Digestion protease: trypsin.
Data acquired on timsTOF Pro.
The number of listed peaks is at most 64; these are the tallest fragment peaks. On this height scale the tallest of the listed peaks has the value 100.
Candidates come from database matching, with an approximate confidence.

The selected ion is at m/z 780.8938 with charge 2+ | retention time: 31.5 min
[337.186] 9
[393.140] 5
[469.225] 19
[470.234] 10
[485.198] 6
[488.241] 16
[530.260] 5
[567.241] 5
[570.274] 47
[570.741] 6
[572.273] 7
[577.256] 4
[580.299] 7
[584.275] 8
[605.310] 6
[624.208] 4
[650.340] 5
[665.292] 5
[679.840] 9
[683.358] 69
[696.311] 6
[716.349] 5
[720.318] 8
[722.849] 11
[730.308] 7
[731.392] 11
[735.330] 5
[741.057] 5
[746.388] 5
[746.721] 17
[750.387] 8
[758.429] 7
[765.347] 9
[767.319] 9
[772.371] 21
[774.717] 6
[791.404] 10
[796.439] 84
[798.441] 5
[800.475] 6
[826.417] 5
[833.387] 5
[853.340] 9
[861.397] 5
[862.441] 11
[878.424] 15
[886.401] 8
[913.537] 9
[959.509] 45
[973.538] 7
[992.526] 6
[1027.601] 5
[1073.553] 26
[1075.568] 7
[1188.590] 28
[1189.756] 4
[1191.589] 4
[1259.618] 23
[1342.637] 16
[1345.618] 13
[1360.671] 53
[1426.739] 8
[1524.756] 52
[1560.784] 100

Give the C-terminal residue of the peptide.
The residue is arginine (R).

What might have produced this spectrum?
  VTTADNYILTMYR | confident, 99%

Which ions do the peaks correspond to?
internal DNY 393.140, y3 469.225, b5-H2O 470.234, b5 488.241, y4 570.274, b6-H2O 584.275, y5 683.358, y12-NH3^2 722.849, b7 765.347, precursor-NH3^2 772.371, y6 796.439, b8-NH3 861.397, b8 878.424, y7 959.509, y8 1073.553, y9 1188.590, y10 1259.618, y11-H2O 1342.637, y11 1360.671, precursor 1560.784

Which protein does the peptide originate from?
Lipase (L915_09899, W2GS81), residues 57 to 69 (other genes whose proteins hold it: 1).

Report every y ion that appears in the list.
y3, y4, y5, y6, y7, y8, y9, y10 and y11.

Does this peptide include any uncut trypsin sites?
The peptide contains none.